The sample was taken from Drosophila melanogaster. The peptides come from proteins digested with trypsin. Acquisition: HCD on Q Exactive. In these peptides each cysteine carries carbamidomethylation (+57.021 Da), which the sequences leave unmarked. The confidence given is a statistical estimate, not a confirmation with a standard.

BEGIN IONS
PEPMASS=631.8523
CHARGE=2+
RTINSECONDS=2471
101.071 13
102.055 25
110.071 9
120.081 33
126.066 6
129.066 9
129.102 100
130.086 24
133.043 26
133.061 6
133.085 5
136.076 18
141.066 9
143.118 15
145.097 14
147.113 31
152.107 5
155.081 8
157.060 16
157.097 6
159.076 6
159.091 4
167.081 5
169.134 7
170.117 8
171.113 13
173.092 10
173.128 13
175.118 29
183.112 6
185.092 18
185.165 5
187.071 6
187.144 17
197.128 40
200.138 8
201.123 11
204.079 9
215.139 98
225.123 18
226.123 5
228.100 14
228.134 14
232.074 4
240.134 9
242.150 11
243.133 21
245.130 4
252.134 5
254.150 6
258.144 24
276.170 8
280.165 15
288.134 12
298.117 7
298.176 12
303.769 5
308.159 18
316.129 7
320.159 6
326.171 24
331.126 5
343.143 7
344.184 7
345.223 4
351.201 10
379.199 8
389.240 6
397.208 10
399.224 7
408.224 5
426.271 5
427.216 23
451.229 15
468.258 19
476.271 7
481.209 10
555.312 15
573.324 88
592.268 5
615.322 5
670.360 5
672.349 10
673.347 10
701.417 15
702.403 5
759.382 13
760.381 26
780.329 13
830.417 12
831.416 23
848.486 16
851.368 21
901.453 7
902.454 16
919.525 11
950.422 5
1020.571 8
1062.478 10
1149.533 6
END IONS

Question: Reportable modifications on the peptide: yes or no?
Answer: No, none to report.

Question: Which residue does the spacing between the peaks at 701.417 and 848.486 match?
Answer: The two peaks differ by 147.069; this matches phenylalanine (F), residue mass 147.068.

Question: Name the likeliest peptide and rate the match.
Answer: ELTAFKPSIEK [confident]

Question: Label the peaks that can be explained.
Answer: [(102.055, "a1"), (120.081, "imm F"), (129.102, "y1-H2O"), (130.086, "y1-NH3"), (147.113, "y1"), (215.139, "a2"), (225.123, "b2-H2O"), (243.133, "b2"), (258.144, "y2-H2O"), (280.165, "int PSI-H2O"), (298.176, "int PSI"), (320.159, "int TAF"), (326.171, "b3-H2O"), (344.184, "b3"), (389.240, "y3"), (397.208, "b4-H2O"), (426.271, "int KPSI"), (427.216, "int PSIE"), (476.271, "y4"), (555.312, "y5-H2O"), (573.324, "y5"), (701.417, "y6"), (848.486, "y7"), (919.525, "y8"), (1020.571, "y9")]